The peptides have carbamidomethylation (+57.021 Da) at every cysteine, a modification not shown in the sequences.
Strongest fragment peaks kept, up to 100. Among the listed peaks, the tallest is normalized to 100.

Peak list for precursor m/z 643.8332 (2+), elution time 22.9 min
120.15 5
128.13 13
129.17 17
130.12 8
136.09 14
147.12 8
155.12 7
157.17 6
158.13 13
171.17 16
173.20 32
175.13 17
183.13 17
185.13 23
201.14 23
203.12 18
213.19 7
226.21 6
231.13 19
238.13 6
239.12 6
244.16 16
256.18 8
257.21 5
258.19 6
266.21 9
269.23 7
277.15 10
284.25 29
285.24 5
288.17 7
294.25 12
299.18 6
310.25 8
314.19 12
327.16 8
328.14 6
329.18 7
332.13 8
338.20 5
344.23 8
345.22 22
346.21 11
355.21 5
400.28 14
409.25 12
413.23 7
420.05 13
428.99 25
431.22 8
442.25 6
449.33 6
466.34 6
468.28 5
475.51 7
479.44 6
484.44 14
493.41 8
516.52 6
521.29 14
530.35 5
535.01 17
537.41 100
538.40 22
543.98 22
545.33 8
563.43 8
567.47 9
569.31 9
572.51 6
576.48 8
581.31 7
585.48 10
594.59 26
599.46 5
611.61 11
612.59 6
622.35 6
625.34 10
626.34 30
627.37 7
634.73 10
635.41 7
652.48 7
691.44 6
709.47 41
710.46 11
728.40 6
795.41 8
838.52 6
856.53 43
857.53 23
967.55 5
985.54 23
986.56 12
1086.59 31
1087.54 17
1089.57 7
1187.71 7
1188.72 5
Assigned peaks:
  147.12 y1
  244.16 y2
  400.28 y3
  537.41 y4
  652.48 y5
  709.47 y6
  355.21 y6++
  856.53 y7
  428.99 y7++
  985.54 y8
  493.41 y8++
  1086.59 y9
  543.98 y9++
  1187.71 y10
  594.59 y10++
  201.14 b2
  431.22 b4
  129.17 y1-H2O
  226.21 y2-H2O
  691.44 y6-H2O
  838.52 y7-H2O
  967.55 y8-H2O
  183.13 b2-H2O
  284.25 b3-H2O
  413.23 b4-H2O
  173.20 a2
  634.73 p-H2O++
  120.15 Imm-F
  538.40 y4 13C
  710.46 y6 13C
  857.53 y7 13C
  986.56 y8 13C
  1087.54 y9 13C
  1188.72 y10 13C
Candidates:
1. VTTEFGDHRPK: 99%
PTMs: none
Theoretical neutral mass: 1285.6415 Da
Intensity explained: 51%
Backbone bonds with an ion: 10 of 10
Source protein: Flagellar radial spoke protein-like, putative (Tb03.28C22.890, Q57WA5)
Position in protein: 54-64
Protein's organism: Trypanosoma brucei
Neutral mass: 1285.652 Da
Stretches of unproven order: none

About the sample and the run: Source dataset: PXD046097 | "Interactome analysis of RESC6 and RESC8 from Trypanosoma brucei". This one is from Trypanosoma brucei. Conditions of this sample: strain: procyclic form 29-13; material: mitochondrial extract; extract: streptavidin pulldown of biotinylated proteins; genotype: parental (no TurboID). The digesting enzyme was trypsin. Note that the data were acquired on Orbitrap Fusion Lumos with HCD fragmentation. Fragments were measured at unit resolution, so match them within 0.5 m/z.